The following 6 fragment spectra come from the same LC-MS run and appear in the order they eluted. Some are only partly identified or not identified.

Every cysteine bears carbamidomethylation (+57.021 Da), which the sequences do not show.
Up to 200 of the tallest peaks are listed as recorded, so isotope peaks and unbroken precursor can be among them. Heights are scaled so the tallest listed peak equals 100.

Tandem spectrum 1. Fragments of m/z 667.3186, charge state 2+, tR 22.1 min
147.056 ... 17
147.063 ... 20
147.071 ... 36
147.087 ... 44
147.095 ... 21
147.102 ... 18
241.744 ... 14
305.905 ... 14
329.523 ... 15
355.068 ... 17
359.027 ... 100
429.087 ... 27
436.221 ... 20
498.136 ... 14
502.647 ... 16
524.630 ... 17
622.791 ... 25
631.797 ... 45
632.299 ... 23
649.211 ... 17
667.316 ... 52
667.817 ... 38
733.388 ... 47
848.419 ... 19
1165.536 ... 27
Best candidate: APDTTDPTVSAMK (confidence 0.90)
Peak assignments: 436.22: y4; 622.79: y12-H2O^2; 631.80: y12^2; 632.30: y12^2 isotope; 667.32: prec^2; 667.82: prec^2 isotope; 733.39: y7; 848.42: y8; 1165.54: y11

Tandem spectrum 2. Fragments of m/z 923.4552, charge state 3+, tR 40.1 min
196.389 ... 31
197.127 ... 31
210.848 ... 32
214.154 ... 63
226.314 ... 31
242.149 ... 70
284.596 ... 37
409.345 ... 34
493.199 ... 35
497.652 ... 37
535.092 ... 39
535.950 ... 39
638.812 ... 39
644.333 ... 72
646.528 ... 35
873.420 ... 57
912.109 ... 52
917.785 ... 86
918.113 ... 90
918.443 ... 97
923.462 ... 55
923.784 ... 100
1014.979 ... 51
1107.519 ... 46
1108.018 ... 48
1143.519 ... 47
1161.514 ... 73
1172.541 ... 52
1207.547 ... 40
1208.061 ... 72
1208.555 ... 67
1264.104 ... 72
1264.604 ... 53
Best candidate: QLIAEANPADRDITVWTDDEPDRK (confidence 0.90)
Peak assignments: 214.15: a2; 242.15: b2; 638.81: b12-H2O^2; 644.33: y5; 873.42: y14^2; 917.79: prec-NH3^3; 918.11: prec-NH3^3 isotope; 918.44: prec-NH3^3 2nd isotope; 1014.98: y17^2; 1107.52: y19^2; 1108.02: y19^2 isotope; 1161.51: y9; 1207.55: y21^2; 1264.10: y22^2; 1264.60: y22^2 isotope

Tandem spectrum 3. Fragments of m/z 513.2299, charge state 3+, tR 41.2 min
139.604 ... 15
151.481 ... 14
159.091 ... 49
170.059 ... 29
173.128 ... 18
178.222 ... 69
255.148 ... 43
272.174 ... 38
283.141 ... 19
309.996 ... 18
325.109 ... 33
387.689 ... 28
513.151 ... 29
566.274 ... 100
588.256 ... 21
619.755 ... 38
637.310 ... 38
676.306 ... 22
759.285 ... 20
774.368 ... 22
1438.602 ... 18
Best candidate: WLM[Oxidation]DAMHAPYMR (confidence 0.45) or WLMDAM[Oxidation]HAPYMR (confidence 0.45)
Peak assignments (top candidate): 159.09: imm(W); 272.17: a2; 387.69: y6^2; 566.27: y4; 619.76: y10^2; 637.31: y5; 676.31: y11^2; 774.37: y6

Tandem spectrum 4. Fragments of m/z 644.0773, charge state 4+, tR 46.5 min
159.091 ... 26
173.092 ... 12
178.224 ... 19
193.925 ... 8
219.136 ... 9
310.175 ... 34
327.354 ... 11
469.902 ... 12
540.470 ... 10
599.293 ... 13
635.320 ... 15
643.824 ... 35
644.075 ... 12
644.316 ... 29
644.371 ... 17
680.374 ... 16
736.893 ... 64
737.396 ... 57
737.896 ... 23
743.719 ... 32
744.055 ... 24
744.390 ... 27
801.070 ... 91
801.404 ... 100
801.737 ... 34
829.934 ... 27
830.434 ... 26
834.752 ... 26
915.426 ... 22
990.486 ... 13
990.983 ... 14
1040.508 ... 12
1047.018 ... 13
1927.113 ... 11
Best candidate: ATGDDRWLWGGPDRPGQTLAIYK (confidence 0.90)
Peak assignments: 159.09: imm(W); 173.09: b2; 310.18: y2; 644.08: prec^4; 736.89: y14^2; 737.40: y14^2 isotope; 737.90: y14^2 2nd isotope; 743.72: y19^3; 744.06: y19^3 isotope; 744.39: y19^3 2nd isotope; 801.07: y21^3; 801.40: y21^3 isotope; 801.74: y21^3 2nd isotope; 829.93: y15^2; 830.43: y15^2 isotope; 834.75: y22^3; 915.43: b8; 1040.51: b19^2

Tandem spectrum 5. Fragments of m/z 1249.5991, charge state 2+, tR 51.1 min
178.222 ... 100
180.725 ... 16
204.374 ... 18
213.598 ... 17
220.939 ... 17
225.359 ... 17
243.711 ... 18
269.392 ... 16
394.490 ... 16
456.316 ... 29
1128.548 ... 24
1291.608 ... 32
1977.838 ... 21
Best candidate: ATVDAYDGTVTLYAQDENDPVLK (confidence 0.60)
Peak assignments: 456.32: y4; 1128.55: y10; 1291.61: y11

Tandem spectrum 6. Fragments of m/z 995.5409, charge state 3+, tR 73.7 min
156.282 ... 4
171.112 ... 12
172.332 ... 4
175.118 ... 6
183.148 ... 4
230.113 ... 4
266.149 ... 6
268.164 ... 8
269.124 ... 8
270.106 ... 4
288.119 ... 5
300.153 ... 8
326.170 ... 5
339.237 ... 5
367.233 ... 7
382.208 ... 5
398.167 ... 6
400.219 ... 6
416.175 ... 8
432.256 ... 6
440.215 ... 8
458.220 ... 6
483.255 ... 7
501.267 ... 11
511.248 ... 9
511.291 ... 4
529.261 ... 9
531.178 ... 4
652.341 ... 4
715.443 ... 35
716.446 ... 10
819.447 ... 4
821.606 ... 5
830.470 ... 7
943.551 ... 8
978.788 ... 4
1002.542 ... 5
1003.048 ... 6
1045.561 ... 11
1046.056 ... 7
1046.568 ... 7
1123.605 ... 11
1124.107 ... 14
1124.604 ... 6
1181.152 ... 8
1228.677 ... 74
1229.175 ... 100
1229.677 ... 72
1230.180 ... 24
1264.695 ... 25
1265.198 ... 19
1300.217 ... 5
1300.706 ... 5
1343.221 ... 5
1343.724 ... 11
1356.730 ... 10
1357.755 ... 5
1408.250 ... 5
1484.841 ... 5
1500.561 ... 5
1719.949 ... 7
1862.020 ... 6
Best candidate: GIESAAPLGVSAAAASFKEGNLIDGLISAVR (confidence 0.90)
Peak assignments: 171.11: b2; 175.12: y1; 230.11: int. SAA; 268.16: int. PLG; 270.11: int. ESA-H2O; 288.12: int. ESA; 300.15: b3; 367.23: int. PLGV; 432.26: y4; 440.22: b5-H2O; 458.22: b5; 501.27: a6; 511.25: b6-H2O; 529.26: b6; 715.44: y7; 716.45: y7 isotope; 830.47: y8; 943.55: y9; 1045.56: y21^2; 1046.06: y21^2 isotope; 1123.61: y23^2; 1124.11: y23^2 isotope; 1124.60: y23^2 2nd isotope; 1228.68: y25^2; 1229.18: y25^2 isotope; 1229.68: y25^2 2nd isotope; 1230.18: y25^2 3rd isotope; 1343.22: y28^2; 1343.72: y28^2 isotope; 1356.73: y13; 1484.84: y14

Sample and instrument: Organism: Mycolicibacterium smegmatis. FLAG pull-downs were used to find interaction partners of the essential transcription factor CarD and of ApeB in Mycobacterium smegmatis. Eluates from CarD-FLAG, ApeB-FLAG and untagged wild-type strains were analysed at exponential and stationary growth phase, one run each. Conditions of this sample: material: cells; genotype: wild type (untagged); time: stationary phase (24 h); medium: Middlebrook 7H9 with 0.2% glycerol and 0.05% Tween 80; extract: anti-FLAG immunoprecipitation eluate. Digestion of the proteins employed trypsin. The spectra come from Orbitrap Fusion Lumos, and fragmentation was by HCD.